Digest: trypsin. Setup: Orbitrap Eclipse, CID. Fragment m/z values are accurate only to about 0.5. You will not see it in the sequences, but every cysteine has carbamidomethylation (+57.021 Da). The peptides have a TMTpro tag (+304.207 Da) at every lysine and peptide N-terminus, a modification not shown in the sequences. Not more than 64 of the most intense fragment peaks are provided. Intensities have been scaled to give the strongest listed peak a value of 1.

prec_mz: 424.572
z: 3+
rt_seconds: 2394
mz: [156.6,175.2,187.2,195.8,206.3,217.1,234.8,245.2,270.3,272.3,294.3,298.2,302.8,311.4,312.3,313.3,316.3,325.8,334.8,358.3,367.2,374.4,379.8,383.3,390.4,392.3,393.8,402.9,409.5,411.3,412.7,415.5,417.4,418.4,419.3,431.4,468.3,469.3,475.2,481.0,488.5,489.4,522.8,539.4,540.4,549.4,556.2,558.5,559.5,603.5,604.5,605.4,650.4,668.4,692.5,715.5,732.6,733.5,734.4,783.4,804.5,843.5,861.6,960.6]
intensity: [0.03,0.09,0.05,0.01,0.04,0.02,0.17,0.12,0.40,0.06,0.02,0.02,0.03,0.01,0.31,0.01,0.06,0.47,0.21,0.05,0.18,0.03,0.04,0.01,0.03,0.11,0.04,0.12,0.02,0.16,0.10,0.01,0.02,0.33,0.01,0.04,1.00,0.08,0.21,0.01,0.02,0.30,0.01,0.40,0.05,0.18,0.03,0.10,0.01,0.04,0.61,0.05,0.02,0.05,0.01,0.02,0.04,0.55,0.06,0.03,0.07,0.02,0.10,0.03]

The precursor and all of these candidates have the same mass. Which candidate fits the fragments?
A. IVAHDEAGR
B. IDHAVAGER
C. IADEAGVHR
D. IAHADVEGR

C

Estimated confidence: high
Interpreted peaks: 156.6 y2++, 175.2 y1, 206.3 y3++, 234.8 y4++, 270.3 y5++, 312.3 y2, 325.8 y6-H2O++, 334.8 y6++, 358.3 b4-H2O++, 367.2 b4++, 390.4 a1, 392.3 y7++, 393.8 b5-H2O++, 402.9 b5++, 411.3 y3, 418.4 b1, 419.3 b1 isotope, 431.4 b6++, 468.3 y4, 469.3 y4 isotope, 489.4 b2, 539.4 y5, 549.4 b8++, 604.5 b3, 605.4 b3 isotope, 668.4 y6, 733.5 b4, 734.4 b4 isotope, 783.4 y7, 804.5 b5, 861.6 b6, 960.6 b7